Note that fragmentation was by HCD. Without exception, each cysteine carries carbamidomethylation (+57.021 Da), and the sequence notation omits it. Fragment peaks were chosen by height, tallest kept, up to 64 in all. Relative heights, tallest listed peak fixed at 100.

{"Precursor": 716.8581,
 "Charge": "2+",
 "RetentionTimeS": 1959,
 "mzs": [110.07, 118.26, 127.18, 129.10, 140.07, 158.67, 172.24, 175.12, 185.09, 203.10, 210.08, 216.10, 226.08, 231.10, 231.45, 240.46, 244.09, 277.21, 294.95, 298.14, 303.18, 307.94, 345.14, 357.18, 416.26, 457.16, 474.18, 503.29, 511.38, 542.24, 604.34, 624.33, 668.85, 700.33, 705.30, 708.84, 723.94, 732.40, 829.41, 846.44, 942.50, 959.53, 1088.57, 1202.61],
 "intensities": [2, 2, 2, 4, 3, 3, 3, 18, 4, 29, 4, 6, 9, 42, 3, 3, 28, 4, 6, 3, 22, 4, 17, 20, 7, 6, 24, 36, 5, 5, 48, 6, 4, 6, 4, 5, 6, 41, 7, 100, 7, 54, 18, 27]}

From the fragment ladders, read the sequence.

Precursor: m/z 716.8581; charge: 2+; neutral mass: 1431.702 Da.

y series, read from the C-terminus, beginning at water plus a proton (19.018):
y1 175.12: +156.10 = R
y2 303.18: +128.06 = Q
y3 416.26: +113.08 = L/I
y4 503.29: +87.03 = S
y5 604.34: +101.05 = T
y6 732.40: +128.06 = Q
y7 846.44: +114.04 = N
y8 959.53: +113.09 = L/I
y9 1088.57: +129.04 = E
y10 1202.61: +114.04 = N
Last y -> MH+ (whole peptide): 230.10 = a gap that fits E + T, or M + V (order open)

In the b series, reading runs from the N-terminus and begins at a proton (1.007):
b2 231.10: +230.09 = a gap that fits E + T, or M + V (order open)
b3 345.14: +114.04 = N
b4 474.18: +129.04 = E

Sequence with mass gaps: [gap 230.09]NELNQTSLQR. I and L are not distinguished.

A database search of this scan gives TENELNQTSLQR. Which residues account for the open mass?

230.09 Da is TE, whose residues add up to 230.090.
Whole peptide: calculated 1431.695 Da, measured 1431.702.

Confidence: almost certain, 99%
Fragment ions: y1 at 175.12 | a2 at 203.10 | internal-EN-CO at 216.10 | internal-EN-H2O at 226.08 | b2 at 231.10 | internal-EN at 244.09 | y2 at 303.18 | b3 at 345.14 | internal-NEL at 357.18 | y3 at 416.26 | b4-NH3 at 457.16 | b4 at 474.18 | y4 at 503.29 | y5 at 604.34 | y6 at 732.40 | y7-NH3 at 829.41 | y7 at 846.44 | y8-NH3 at 942.50 | y8 at 959.53 | y9 at 1088.57 | y10 at 1202.61